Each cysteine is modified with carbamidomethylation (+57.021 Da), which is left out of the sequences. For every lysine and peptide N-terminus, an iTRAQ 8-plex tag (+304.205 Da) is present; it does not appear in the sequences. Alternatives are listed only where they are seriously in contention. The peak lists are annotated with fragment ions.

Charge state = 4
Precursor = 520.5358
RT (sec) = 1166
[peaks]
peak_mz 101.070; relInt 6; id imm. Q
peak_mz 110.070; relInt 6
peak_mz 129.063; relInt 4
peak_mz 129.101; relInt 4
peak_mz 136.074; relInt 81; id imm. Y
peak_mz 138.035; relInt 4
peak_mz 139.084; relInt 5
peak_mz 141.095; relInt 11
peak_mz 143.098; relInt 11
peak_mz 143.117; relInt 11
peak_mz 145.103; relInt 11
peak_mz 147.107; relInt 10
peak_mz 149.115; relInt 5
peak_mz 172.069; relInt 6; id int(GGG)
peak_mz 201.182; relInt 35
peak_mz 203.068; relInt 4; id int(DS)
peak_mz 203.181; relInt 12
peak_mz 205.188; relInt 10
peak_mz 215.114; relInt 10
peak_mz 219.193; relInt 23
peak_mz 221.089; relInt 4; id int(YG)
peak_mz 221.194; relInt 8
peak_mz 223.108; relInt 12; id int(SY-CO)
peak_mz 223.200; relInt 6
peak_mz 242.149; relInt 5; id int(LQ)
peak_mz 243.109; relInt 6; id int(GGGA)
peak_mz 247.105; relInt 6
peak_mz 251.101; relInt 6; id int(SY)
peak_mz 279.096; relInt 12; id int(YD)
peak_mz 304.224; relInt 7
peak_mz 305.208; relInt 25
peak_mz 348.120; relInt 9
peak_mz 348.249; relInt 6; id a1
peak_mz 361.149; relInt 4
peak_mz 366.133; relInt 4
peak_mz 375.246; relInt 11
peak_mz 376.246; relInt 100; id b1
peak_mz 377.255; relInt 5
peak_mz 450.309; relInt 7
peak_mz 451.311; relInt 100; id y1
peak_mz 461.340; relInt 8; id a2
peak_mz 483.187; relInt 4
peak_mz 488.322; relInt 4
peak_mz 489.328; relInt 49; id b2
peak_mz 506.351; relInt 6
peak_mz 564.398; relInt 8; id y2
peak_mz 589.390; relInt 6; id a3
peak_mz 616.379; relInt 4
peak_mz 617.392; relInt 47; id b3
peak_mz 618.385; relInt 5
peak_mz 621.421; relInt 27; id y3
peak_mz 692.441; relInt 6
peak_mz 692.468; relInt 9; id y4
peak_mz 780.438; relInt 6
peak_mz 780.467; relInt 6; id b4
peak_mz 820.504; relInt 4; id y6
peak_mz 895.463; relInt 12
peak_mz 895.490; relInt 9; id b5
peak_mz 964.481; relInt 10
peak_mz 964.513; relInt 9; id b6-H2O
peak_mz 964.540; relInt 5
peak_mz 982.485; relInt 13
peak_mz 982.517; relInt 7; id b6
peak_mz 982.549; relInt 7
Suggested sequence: ALQYDSYGGGAAGLK, probability 99%
Formula: C79[13C]14H147N23[15N]2O28; Precursor error: -5.6 ppm; Matched intensity: 61%; Bond coverage: 11 of 14; Observed mass: 2078.114 Da; Residues the ladder does not order: Y7-G9, G10-A11

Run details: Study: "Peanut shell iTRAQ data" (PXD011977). Sample origin: Arachis hypogaea. The sample: run type: fraction series; material: shell; extract: high-pH reversed-phase peptide fraction; itraq channels: mixed treatment conditions. Peptides were produced with trypsin as the protease. Mass spectrometer: TripleTOF 5600.